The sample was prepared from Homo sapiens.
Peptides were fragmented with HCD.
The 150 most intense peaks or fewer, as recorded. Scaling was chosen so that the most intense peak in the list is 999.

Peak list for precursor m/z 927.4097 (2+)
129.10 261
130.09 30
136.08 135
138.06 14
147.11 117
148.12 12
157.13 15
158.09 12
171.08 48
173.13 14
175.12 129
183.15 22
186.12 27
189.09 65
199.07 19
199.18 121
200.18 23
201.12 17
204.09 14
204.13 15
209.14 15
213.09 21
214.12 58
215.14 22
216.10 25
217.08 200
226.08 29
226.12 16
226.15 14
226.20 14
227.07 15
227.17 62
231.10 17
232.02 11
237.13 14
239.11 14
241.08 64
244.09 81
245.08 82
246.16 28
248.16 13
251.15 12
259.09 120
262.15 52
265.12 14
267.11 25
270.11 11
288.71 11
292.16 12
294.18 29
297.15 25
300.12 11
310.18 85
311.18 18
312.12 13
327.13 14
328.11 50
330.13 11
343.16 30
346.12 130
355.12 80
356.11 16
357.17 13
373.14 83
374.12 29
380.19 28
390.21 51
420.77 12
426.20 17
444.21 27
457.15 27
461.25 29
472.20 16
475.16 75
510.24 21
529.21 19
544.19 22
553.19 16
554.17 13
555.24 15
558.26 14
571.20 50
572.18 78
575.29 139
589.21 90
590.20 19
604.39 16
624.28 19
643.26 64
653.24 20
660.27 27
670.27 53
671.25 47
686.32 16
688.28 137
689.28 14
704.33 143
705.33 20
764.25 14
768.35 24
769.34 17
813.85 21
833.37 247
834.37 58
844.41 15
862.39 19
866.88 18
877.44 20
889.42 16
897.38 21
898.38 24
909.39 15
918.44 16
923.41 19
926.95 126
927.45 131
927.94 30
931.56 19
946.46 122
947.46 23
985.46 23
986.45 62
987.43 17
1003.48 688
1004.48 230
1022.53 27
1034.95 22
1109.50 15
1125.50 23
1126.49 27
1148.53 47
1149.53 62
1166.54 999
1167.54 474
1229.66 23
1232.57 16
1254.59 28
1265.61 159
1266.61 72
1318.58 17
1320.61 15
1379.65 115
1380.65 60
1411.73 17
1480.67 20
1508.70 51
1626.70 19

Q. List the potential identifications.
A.
1) TDEENVYGLEENAQSR (confident)

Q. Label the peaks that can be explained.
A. 136.08 -> immonium Y; 158.09 -> y1-NH3; 175.12 -> y1; 186.12 -> int(NV-CO); 189.09 -> a2; 199.07 -> b2-H2O; 214.12 -> int(NV); 216.10 -> int(QS); 217.08 -> b2; 226.08 -> int(EN-H2O); 227.07 -> int(DE-H2O); 231.10 -> int(EE-CO); 241.08 -> int(EE-H2O); 244.09 -> int(EN); 245.08 -> int(DE); 259.09 -> int(EE); 262.15 -> y2; 328.11 -> b3-H2O; 343.16 -> int(ENV); 346.12 -> b3; 355.12 -> int(EEN-H2O); 356.11 -> int(DEE-H2O); 373.14 -> int(EEN); 374.12 -> int(DEE); 390.21 -> y3; 457.15 -> b4-H2O; 461.25 -> y4; 472.20 -> int(EENV); 475.16 -> b4; 558.26 -> y5-NH3; 571.20 -> b5-H2O; 572.18 -> b5-NH3; 575.29 -> y5; 589.21 -> b5; 670.27 -> b6-H2O; 671.25 -> b6-NH3; 686.32 -> y6-H2O; 688.28 -> b6; 689.28 -> b6 13C; 704.33 -> y6; 705.33 -> y6 13C; 833.37 -> y7; 834.37 -> y7 13C; 946.46 -> y8; 947.46 -> y8 13C; 985.46 -> y9-H2O; 986.45 -> y9-NH3; 1003.48 -> y9; 1004.48 -> y9 13C; 1148.53 -> y10-H2O; 1149.53 -> y10-H2O 13C; 1166.54 -> y10; 1167.54 -> y10 13C; 1265.61 -> y11; 1266.61 -> y11 13C; 1379.65 -> y12; 1380.65 -> y12 13C; 1508.70 -> y13

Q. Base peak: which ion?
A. The annotation at m/z 1166.54 is y10, which stands for the last 10 residues (YGLEENAQSR), charge 1+.

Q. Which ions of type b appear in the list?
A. b2, b3, b4, b5 and b6.

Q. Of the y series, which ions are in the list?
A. y1, y2, y3, y4, y5, y6, y7, y8, y9, y10, y11, y12 and y13.